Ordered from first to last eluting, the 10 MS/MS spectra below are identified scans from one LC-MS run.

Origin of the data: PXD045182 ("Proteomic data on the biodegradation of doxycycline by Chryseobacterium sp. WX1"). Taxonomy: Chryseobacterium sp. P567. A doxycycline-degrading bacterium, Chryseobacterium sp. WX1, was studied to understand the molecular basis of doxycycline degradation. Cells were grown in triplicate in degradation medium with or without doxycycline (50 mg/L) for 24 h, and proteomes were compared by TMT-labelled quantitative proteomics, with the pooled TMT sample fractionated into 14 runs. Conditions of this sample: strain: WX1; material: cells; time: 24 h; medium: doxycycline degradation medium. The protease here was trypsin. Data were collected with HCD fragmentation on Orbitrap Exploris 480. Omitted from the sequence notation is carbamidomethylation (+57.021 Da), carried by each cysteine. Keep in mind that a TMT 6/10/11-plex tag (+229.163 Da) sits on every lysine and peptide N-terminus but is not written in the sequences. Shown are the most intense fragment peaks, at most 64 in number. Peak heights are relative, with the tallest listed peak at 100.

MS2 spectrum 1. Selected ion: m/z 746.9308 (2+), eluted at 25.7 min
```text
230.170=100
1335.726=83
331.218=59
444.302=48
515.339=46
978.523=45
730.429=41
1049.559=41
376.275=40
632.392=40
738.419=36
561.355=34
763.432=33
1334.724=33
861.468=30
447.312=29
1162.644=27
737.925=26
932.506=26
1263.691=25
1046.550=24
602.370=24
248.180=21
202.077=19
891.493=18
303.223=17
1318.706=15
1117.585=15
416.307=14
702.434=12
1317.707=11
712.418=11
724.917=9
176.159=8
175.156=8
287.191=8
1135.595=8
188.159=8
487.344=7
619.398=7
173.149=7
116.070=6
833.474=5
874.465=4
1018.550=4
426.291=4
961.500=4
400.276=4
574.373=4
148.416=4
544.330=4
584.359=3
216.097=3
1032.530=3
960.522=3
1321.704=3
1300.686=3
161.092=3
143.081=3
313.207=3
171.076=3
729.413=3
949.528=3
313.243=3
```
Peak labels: 376.275 y(1) +K, 447.312 y(2) +A, 561.355 y(3) +N, 632.392 y(4) +A, 763.432 y(5) +M, 891.493 y(6) +Q, 978.523 y(7) +S, 1049.559 y(8) +A, 1162.644 y(9) +L, 331.218 b(1) +T, 444.302 b(2) +L, 515.339 b(3) +A, 602.370 b(4) +S, 730.429 b(5) +Q, 861.468 b(6) +M, 932.506 b(7) +A, 1046.550 b(8) +N, 1117.585 b(9) +A, 544.330 y(3)-17, 874.465 y(6)-17, 961.500 y(7)-17, 1032.530 y(8)-17, 426.291 b(2)-18, 584.359 b(4)-18, 712.418 b(5)-18, 303.223 a(1), 416.307 a(2), 487.344 a(3), 574.373 a(4), 702.434 a(5), 833.474 a(6), 1018.550 a(8), 737.925 precursor-18^2, 738.419 precursor-17^2, 216.097 internal SQ, 230.170 intact tag
Sequence: TLASQMANAK - 99%
Chemical formula: C58[13C]8H115N15[15N]2O19S | Theoretical neutral mass: 1491.8485 Da | Error: -1.0 ppm | Observed mass: 1491.847 Da | Order not fixed by the main ion series: none

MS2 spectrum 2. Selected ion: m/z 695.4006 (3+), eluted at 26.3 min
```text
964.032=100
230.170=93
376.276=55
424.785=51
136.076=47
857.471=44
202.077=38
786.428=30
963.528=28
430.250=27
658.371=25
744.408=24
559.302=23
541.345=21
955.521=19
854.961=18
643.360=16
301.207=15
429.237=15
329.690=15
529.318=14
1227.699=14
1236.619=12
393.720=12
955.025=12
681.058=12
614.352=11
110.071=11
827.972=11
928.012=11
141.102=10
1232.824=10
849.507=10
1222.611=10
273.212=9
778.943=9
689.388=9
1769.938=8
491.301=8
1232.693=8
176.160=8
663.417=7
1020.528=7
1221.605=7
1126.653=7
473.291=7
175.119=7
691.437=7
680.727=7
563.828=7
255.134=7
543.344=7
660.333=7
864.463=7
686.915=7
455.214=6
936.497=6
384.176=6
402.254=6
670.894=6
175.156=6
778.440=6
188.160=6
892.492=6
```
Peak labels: 376.276 y(1) +K, 491.301 y(2) +D, 424.785 y(3)^2 +K, 1126.653 y(5) +YD, 563.828 y(5)^2, 1227.699 y(6) +T, 614.352 y(6)^2, 670.894 y(7)^2 +I, 778.440 y(9)^2 +NT, 827.972 y(10)^2 +V, 892.492 y(11)^2 +E, 301.207 b(1) +A, 430.250 b(2) +E, 529.318 b(3) +V, 643.360 b(4) +N, 744.408 b(5) +T, 1236.619 b(9), 854.961 b(11)^2 +KD, 473.291 y(2)-18, 273.212 a(1), 402.254 a(2), 136.076 Y immonium, 230.170 intact tag, 778.943 y(9)^2+i
Sequence: AEVNTITYDKDK - 99%
Chemical formula: C84[13C]12H157N18[15N]3O29 | Theoretical neutral mass: 2083.1770 Da | Error: +1.4 ppm | Observed mass: 2083.180 Da | Order not fixed by the main ion series: Y8-D9

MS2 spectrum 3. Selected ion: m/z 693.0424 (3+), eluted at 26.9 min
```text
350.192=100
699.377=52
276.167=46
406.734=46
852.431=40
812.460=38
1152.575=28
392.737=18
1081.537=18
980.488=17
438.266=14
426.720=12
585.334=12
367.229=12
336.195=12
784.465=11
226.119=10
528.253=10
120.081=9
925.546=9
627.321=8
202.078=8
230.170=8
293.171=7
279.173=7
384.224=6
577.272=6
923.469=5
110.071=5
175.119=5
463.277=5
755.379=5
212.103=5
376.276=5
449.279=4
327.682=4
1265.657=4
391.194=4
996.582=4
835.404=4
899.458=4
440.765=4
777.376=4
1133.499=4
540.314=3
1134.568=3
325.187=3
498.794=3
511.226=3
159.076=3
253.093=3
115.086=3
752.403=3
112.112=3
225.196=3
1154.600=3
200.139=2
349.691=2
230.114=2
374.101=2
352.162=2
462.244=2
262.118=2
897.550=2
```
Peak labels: 175.119 y(1) +R, 276.167 y(2) +T, 391.194 y(3) +D, 528.253 y(4) +H, 627.321 y(5) +V, 755.379 y(6) +Q, 852.431 y(7) +P, 426.720 y(7)^2, 923.469 y(8) +A, 980.488 y(9) +G, 1081.537 y(10) +T, 1152.575 y(11) +A, 1265.657 y(12) +I, 367.229 b(1) +H, 438.266 b(2) +A, 585.334 b(3) +F, 293.171 b(3)^2, 699.377 b(4) +N, 350.192 b(4)^2, 812.460 b(5) +L, 406.734 b(5)^2, 925.546 b(6) +I, 463.277 b(6)^2, 996.582 b(7) +A, 498.794 b(7)^2, 511.226 y(4)-17, 835.404 y(7)-17, 1134.568 y(11)-18, 540.314 b(8)-18^2, 784.465 a(5), 897.550 a(6), 159.076 internal TG, 212.103 internal ATG-18, 226.119 internal PQ, 230.114 internal ATG, 253.093 internal HD, 262.118 internal FN, 325.187 internal PQV, 352.162 internal VHD, 462.244 internal PQVH, 577.272 internal PQVHD, 110.071 H immonium, 120.081 F immonium, 230.170 intact tag
Sequence: HAFNLIATGAPQVHDTR - 99%
Chemical formula: C89[13C]4H146N27[15N]O26 | Theoretical neutral mass: 2076.1068 Da | Error: -0.7 ppm | Observed mass: 2076.105 Da | Order not fixed by the main ion series: none

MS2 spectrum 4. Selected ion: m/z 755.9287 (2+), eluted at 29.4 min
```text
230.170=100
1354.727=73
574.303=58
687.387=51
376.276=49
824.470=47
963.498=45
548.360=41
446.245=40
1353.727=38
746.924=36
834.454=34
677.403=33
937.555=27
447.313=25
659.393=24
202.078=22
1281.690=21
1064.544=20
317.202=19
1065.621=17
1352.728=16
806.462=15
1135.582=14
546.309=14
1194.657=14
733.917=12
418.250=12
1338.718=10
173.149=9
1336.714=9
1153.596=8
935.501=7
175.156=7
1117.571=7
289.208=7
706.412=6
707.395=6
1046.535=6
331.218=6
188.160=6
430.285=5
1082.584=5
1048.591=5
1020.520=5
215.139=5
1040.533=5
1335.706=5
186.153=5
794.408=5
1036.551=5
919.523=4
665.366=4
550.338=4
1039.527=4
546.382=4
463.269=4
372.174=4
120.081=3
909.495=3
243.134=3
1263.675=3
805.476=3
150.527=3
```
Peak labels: 376.276 y(1) +K, 447.313 y(2) +A, 548.360 y(3) +T, 677.403 y(4) +E, 824.470 y(5) +F, 937.555 y(6) +L, 1065.621 y(7) +Q, 1194.657 y(8) +E, 317.202 b(1) +S, 446.245 b(2) +E, 574.303 b(3) +Q, 687.387 b(4) +L, 834.454 b(5) +F, 963.498 b(6) +E, 1064.544 b(7) +T, 1135.582 b(8) +A, 430.285 y(2)-17, 659.393 y(4)-18, 806.462 y(5)-18, 1048.591 y(7)-17, 1046.535 b(7)-18, 1117.571 b(8)-18, 289.208 a(1), 418.250 a(2), 546.309 a(3), 935.501 a(6), 1036.551 a(7), 746.924 precursor-18^2, 120.081 F immonium, 230.170 intact tag
Sequence: SEQLFETAK - 99%
Chemical formula: C62[13C]8H113N13[15N]2O21 | Theoretical neutral mass: 1509.8445 Da | Error: -1.1 ppm | Observed mass: 1509.843 Da | Order not fixed by the main ion series: none

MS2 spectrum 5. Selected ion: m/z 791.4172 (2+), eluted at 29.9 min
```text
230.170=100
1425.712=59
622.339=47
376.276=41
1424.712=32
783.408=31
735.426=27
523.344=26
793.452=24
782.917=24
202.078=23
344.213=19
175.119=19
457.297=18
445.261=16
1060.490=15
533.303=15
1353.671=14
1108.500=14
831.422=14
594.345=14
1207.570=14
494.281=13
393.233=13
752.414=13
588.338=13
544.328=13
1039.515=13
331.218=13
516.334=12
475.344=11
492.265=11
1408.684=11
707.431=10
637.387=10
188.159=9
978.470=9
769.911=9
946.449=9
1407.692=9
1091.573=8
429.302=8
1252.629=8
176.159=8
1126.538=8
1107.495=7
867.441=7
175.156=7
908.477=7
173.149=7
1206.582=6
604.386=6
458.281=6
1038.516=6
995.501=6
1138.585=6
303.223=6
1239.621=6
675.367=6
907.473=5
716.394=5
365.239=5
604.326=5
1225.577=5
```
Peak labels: 376.276 y(1) +K, 475.344 y(2) +V, 604.386 y(3) +E, 735.426 y(4) +M, 907.473 y(6) +DG, 1038.516 y(7) +M, 331.218 b(1) +T, 445.261 b(2) +N, 544.328 b(3) +V, 675.367 b(4) +M, 1107.495 b(8), 303.223 a(1), 516.334 a(3), 230.170 intact tag
Sequence: TNVMDGMEVK - 90%
Chemical formula: C61[13C]8H118N14[15N]2O21S2 | Theoretical neutral mass: 1580.8308 Da | Error: -6.9 ppm | Observed mass: 1580.820 Da | Order not fixed by the main ion series: D5-G6

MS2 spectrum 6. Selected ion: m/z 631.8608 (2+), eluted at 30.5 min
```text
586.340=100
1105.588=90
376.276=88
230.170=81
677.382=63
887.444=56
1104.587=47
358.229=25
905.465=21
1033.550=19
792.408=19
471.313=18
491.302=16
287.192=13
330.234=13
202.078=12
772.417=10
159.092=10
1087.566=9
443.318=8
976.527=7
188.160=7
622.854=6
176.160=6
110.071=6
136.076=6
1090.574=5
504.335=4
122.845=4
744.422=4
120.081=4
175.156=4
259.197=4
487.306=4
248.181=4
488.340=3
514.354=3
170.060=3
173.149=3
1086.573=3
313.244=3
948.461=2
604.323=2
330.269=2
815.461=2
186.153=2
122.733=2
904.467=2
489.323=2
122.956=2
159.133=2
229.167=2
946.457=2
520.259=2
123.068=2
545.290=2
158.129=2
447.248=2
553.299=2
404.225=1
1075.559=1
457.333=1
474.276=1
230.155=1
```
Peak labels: 376.276 y(1) +K, 491.302 y(2) +D, 677.382 y(3) +W, 792.408 y(4) +D, 976.527 y(6) +AL, 287.192 b(1) +G, 358.229 b(2) +A, 471.313 b(3) +L, 586.340 b(4) +D, 772.417 b(5) +W, 887.444 b(6) +D, 474.276 y(2)-17, 259.197 a(1), 330.234 a(2), 443.318 a(3), 744.422 a(5), 622.854 precursor-18^2, 159.092 W immonium, 230.170 intact tag
Sequence: GALDWDK - 99%
Chemical formula: C52[13C]8H93N11[15N]2O16 | Theoretical neutral mass: 1261.7072 Da | Error: -0.1 ppm | Observed mass: 1261.707 Da | Order not fixed by the main ion series: none

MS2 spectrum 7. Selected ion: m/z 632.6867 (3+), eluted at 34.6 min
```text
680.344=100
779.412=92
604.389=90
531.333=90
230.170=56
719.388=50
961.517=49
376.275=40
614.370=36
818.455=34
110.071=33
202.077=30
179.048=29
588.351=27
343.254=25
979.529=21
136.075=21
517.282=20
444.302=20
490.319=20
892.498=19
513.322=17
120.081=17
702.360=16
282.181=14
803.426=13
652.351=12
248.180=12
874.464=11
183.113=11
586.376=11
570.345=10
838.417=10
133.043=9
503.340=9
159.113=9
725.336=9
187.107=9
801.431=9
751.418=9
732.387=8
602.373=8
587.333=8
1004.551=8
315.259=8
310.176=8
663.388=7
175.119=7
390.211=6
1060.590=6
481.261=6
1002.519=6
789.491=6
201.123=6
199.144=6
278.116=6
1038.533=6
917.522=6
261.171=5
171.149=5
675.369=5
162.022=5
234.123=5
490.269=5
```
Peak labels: 376.275 y(1) +K, 490.319 y(2) +N, 719.388 y(4) +DN, 818.455 y(5) +V, 917.522 y(6) +V, 1004.551 y(7) +S, 517.282 b(3) +ETG, 680.344 b(4) +Y, 779.412 b(5) +V, 892.498 b(6) +L, 979.529 b(7) +S, 587.333 y(3)-17, 702.360 y(4)-17, 801.431 y(5)-17, 961.517 b(7)-18, 1060.590 b(8)-18, 652.351 a(4), 751.418 a(5), 159.113 internal SV-28, 171.149 internal VV-28, 183.113 internal LS-18, 187.107 internal SV, 199.144 internal VV, 201.123 internal LS, 136.075 Y immonium, 230.170 intact tag
Sequence: ETGYVLSVVDNNK - 99%
Chemical formula: C78[13C]8H140N18[15N]2O27 | Theoretical neutral mass: 1895.0406 Da | Error: -1.2 ppm | Observed mass: 1895.038 Da | Order not fixed by the main ion series: E1-G3, D10-N11

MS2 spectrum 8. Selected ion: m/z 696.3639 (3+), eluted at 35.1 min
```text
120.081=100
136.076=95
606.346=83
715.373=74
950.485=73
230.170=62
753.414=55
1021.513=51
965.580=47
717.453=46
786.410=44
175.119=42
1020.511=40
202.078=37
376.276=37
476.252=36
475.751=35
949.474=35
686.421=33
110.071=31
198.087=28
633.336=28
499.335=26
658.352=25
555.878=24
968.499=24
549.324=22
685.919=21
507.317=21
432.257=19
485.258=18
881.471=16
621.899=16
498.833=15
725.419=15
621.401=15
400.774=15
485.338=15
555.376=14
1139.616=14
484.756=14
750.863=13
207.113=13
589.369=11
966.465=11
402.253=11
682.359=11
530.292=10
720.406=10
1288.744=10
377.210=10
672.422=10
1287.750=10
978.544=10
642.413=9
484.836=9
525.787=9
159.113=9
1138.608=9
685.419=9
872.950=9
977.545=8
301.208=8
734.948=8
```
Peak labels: 175.119 y(1) +R, 432.257 y(4) +TGV, 658.352 y(6) +PE, 715.373 y(7) +G, 786.410 y(8) +A, 949.474 y(9) +Y, 1020.511 y(10) +A, 402.253 b(2) +TA, 549.324 b(3) +F, 606.346 b(4) +G, 753.414 b(5) +F, 881.471 b(6) +Q, 968.499 b(7) +S, 1138.608 b(9) +VA, 950.485 b(7)-18, 725.419 a(5), 120.081 F immonium, 136.076 Y immonium, 230.170 intact tag, 1021.513 y(10)+i
Sequence: TAFGFQSVAYAGPETGVR - 99%
Chemical formula: C92[13C]4H144N23[15N]O28 | Theoretical neutral mass: 2086.0686 Da | Error: +0.6 ppm | Observed mass: 2086.070 Da | Order not fixed by the main ion series: T1-A2, P13-E14, T15-V17

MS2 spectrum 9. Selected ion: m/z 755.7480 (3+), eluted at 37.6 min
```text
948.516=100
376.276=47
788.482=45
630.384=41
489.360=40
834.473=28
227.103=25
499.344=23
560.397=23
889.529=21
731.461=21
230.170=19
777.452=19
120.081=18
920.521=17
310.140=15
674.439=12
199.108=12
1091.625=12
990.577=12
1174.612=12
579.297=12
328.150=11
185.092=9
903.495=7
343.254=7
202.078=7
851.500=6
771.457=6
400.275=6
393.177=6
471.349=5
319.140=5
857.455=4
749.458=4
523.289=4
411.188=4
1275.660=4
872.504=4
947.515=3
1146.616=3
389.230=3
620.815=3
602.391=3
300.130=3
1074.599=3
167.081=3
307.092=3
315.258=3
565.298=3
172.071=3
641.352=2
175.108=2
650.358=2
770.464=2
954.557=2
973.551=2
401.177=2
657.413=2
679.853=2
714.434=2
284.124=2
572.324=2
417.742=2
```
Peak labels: 376.276 y(1) +K, 489.360 y(2) +L, 560.397 y(3) +A, 674.439 y(4) +N, 731.461 y(5) +G, 788.482 y(6) +G, 889.529 y(7) +T, 990.577 y(8) +T, 1091.625 y(9) +T, 343.254 b(1) +I, 400.275 b(2) +G, 499.344 b(3) +V, 630.384 b(4) +M, 777.452 b(5) +F, 834.473 b(6) +G, 948.516 b(7) +N, 1174.612 b(9) +PE, 1275.660 b(10) +T, 657.413 y(4)-17, 714.434 y(5)-17, 771.457 y(6)-17, 872.504 y(7)-17, 973.551 y(8)-17, 1074.599 y(9)-17, 650.358 y(11)-18^2, 315.258 a(1), 471.349 a(3), 602.391 a(4), 749.458 a(5), 920.521 a(7), 1146.616 a(9), 172.071 internal GN, 199.108 internal PE-28, 227.103 internal PE, 300.130 internal GGNA, 310.140 internal PET-18, 319.140 internal FGN, 328.150 internal PET, 120.081 F immonium, 230.170 intact tag
Sequence: IGVMFGNPETTTGGNALK - 99%
Chemical formula: C94[13C]8H167N23[15N]2O30S | Theoretical neutral mass: 2264.2240 Da | Error: -0.8 ppm | Observed mass: 2264.222 Da | Order not fixed by the main ion series: P8-E9

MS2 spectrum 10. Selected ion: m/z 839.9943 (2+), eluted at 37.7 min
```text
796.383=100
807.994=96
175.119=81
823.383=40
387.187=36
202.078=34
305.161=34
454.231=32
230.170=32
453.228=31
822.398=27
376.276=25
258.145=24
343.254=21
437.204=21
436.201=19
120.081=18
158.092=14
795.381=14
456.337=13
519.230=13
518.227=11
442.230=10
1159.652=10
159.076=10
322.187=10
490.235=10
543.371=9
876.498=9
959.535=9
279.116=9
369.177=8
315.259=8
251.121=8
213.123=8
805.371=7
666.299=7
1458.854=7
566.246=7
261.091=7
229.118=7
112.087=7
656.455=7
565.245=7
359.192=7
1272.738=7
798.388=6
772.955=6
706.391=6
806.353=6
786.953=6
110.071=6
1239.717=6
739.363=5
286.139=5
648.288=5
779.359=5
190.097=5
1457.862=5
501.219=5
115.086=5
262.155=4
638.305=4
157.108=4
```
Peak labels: 376.276 y(1) +K, 706.391 y(4) +NTD, 876.498 y(6) +GL, 343.254 b(1) +L, 456.337 b(2) +I, 543.371 b(3) +S, 656.455 b(4) +L, 959.535 y(7)-64, 1159.652 y(9)-64, 1272.738 y(10)-64, 1239.717 b(10)-64, 315.259 a(1), 807.994 precursor-64^2, 230.170 intact tag
Sequence: LISLM[Oxidation]GLNTDK - 90%
Chemical formula: C68[13C]8H133N15[15N]2O22S | Theoretical neutral mass: 1677.9741 Da | Error: -0.0 ppm | Observed mass: 1677.974 Da | Order not fixed by the main ion series: G6-L7, N8-D10